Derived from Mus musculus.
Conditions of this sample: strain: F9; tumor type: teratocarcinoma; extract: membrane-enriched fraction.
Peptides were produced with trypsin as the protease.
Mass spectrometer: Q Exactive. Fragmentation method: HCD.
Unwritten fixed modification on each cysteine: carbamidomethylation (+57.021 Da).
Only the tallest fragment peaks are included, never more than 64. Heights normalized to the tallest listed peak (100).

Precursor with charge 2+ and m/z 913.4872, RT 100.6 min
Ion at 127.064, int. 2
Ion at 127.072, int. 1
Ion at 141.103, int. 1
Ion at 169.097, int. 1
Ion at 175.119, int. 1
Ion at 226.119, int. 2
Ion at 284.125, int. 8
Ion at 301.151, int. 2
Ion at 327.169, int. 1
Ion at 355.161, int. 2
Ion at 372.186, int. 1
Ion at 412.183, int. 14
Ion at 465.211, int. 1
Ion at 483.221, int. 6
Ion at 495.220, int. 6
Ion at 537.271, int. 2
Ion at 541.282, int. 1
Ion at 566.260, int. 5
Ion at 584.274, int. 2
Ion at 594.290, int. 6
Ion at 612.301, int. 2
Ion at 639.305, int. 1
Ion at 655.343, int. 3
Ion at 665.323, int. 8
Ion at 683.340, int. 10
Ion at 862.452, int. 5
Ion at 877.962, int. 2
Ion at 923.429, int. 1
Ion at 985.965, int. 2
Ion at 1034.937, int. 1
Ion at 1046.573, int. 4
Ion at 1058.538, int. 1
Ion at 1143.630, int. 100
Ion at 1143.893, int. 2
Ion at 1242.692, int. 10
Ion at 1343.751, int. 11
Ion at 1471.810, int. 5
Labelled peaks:
175.119: y1
862.452: y7
1046.573: y9
1143.630: y10
1242.692: y11
1343.751: y12
1471.810: y13
877.962: y16 2+
169.097: b2
226.119: b3
355.161: b4
483.221: b5
584.274: b6
683.340: b7
465.211: b5-H2O
566.260: b6-H2O
665.323: b7-H2O
141.103: a2
327.169: a4
655.343: a7
284.125: int PGE
412.183: int PGEQ
612.301: int PGEQTV
Peptide call: APGEQTVPALNLQNAFR
Confidence: very strong
Chemical formula: C80H128N24O25
Mass error: +6.4 ppm
Intensity explained: 87%
Neutral mass: 1824.960 Da